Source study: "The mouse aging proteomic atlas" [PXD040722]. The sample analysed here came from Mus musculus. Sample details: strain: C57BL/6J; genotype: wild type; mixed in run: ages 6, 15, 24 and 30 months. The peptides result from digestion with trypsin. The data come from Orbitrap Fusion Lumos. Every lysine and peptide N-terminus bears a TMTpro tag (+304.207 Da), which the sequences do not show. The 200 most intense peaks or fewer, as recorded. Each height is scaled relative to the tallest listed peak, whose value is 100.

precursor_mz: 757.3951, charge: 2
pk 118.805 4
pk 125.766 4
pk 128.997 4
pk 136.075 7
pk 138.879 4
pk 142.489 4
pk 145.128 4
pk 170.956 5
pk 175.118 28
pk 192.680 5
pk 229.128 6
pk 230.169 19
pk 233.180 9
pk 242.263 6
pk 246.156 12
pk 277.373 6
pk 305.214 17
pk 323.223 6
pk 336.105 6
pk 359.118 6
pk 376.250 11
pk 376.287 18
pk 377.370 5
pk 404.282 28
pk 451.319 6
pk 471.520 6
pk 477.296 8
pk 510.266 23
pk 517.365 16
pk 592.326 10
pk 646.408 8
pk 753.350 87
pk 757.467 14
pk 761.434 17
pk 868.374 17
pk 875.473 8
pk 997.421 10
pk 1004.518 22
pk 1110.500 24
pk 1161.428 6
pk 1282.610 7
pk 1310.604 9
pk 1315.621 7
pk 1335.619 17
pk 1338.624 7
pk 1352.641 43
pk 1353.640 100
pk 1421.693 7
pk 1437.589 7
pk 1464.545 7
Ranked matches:
1) VIEDNEYTAR | very strong
Modifications: only the fixed ones; Chemical formula: C59[13C]7H105N15[15N]2O23; Calculated mass: 1512.7745 Da; Backbone bonds with an ion: 8 of 9; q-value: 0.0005; Neutral mass: 1512.776 Da; Residues whose order the peaks leave open: Y7-T8
Annotation: 753.350 y6; 404.282 b1; 175.118 y1; 1110.500 y9; 510.266 y4; 1004.518 b6; 376.287 a1; 305.214 whole tag; 761.434 b4; 868.374 y7; 517.365 b2; 246.156 y2; 997.421 y8; 875.473 b5; 646.408 b3; 136.075 Y immonium; 229.128 y2-NH3; 359.118 int EDN